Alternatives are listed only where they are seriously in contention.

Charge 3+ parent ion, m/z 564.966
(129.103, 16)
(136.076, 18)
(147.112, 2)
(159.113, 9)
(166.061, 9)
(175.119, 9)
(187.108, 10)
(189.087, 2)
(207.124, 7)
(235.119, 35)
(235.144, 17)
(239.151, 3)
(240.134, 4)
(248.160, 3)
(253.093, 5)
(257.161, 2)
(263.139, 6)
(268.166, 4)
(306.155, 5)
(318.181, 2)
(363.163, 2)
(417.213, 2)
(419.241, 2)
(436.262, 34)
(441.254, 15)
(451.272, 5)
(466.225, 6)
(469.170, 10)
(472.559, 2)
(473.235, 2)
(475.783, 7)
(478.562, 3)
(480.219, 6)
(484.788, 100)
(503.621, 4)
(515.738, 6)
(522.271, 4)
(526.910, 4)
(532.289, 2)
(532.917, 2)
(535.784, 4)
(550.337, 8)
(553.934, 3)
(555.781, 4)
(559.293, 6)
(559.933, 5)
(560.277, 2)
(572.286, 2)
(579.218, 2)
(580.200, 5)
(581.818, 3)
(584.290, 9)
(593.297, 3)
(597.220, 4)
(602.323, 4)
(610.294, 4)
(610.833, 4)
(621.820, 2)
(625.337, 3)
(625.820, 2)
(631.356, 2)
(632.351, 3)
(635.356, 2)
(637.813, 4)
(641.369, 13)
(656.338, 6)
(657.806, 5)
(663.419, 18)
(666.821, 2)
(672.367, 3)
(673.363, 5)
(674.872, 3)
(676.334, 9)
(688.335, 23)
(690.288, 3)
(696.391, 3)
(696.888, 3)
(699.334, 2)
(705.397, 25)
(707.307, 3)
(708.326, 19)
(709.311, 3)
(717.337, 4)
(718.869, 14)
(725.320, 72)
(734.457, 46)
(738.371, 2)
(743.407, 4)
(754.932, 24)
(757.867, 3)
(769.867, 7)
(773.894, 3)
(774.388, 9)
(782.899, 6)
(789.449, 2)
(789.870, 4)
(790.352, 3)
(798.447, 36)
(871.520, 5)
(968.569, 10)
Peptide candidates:
* KQSEHDPHALVYIR (confident, 99%)
Monoisotopic mass: 1691.8744 Da | Intensity explained: 57% | Bonds covered: 11 of 13 | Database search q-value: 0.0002 | Species: Pristionchus pacificus | Neutral mass: 1691.876 Da | Residues the ladder does not order: S3-E4, Y12-I13
Labelled peaks: 175.119: y1 | 451.272: y3 | 550.337: y4 | 663.419: y5 | 734.457: y6 | 871.520: y7 | 436.262: y7^2 | 968.569: y8 | 484.788: y8^2 | 610.833: y10^2 | 718.869: y12^2 | 782.899: y13^2 | 522.271: y13^3 | 257.161: b2 | 473.235: b4 | 610.294: b5 | 725.320: b6 | 363.163: b6^2 | 480.219: b8^2 | 515.738: b9^2 | 572.286: b10^2 | 621.820: b11^2 | 602.323: y10-NH3^2 | 773.894: y13-H2O^2 | 774.388: y13-NH3^2 | 239.151: b2-H2O | 240.134: b2-NH3 | 707.307: b6-H2O | 559.293: parent-NH3^3 | 207.124: PH-CO internal | 235.119: PH internal | 235.144: VY-CO internal | 253.093: HD internal | 263.139: VY internal | 306.155: PHA internal | 419.241: PHAL internal | 469.170: SEHD internal | 136.076: imm. Y

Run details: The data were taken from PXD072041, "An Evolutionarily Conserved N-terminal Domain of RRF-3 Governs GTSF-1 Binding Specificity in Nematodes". The study covers Caenorhabditis briggsae and Pristionchus pacificus. Enzyme: trypsin. Peptides were fragmented with HCD and the spectra were recorded on Q Exactive Plus.